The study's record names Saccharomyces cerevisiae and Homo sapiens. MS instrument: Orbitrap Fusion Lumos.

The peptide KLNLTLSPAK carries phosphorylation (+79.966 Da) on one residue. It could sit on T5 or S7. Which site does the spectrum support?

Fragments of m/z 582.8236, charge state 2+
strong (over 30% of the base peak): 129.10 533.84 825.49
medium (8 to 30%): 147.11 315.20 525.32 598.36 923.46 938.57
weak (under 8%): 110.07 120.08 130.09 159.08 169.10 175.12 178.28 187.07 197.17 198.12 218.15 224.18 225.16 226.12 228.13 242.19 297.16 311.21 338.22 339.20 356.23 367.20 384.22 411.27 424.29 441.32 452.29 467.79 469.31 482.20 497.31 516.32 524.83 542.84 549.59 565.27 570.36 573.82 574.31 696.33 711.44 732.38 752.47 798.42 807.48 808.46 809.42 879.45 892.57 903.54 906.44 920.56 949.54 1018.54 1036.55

A fit to y4 at 482.20 and b5 at 570.36 is obtained with S7 and not with T5. The modified site is S7, giving KLNLTLS(ph)PAK.

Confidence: 0.99
Peak annotations: y1 = 147.11 | y2 = 218.15 | y3 = 315.20 | y4 = 482.20 | y6 = 696.33 | y7 = 809.42 | y8 = 923.46 | y9 = 1036.55 | b2 = 242.19 | b3 = 356.23 | b4 = 469.31 | b5 = 570.36 | b9 = 1018.54 | y1-H2O = 129.10 | y1-NH3 = 130.09 | y4-H3PO4 = 384.22 | y5-H3PO4 = 497.31 | y6-H3PO4 = 598.36 | y7-H3PO4 = 711.44 | y8-H3PO4 = 825.49 | y8-NH3 = 906.44 | y9-H3PO4 = 938.57 | b2-H2O = 224.18 | b2-NH3 = 225.16 | b3-H2O = 338.22 | b3-NH3 = 339.20 | b4-NH3 = 452.29 | b7-H3PO4 = 752.47 | b9-H3PO4 = 920.56 | a4 = 441.32 | precursor-H3PO4^2 = 533.84 | precursor-H2O^2 = 573.82 | precursor-NH3^2 = 574.31 | int PA = 169.10 | int LN = 228.13